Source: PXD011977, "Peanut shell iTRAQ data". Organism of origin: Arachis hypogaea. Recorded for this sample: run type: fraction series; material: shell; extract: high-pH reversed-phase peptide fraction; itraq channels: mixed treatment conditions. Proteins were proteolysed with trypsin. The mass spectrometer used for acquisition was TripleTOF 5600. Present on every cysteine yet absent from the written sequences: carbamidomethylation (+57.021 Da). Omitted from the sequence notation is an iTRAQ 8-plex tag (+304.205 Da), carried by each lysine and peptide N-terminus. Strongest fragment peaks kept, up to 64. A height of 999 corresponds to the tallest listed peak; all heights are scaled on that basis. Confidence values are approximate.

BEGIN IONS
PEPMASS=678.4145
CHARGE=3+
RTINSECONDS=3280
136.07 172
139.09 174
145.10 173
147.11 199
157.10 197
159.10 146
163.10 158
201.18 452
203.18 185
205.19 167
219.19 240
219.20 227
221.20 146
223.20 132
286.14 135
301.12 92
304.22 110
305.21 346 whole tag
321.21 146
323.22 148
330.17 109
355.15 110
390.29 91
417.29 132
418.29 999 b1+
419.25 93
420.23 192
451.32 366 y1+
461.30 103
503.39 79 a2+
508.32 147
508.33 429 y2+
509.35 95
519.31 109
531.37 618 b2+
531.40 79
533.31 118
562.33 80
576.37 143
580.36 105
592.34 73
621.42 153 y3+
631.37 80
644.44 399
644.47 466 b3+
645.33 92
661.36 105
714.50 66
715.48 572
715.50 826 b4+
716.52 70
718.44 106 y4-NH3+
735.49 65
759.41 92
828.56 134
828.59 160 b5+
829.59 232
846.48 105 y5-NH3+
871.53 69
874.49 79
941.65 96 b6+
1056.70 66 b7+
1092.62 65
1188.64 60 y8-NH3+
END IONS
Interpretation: LILAILDNQNLGK
Match probability: 99%
Could also be: -
Cleavages seen: 10 of 12
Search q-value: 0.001
Protein match: SS18 N-terminal domain-containing protein (Ahy_A03g015221, A0A445DZU3)
Residues whose order the peaks leave open: N8-N10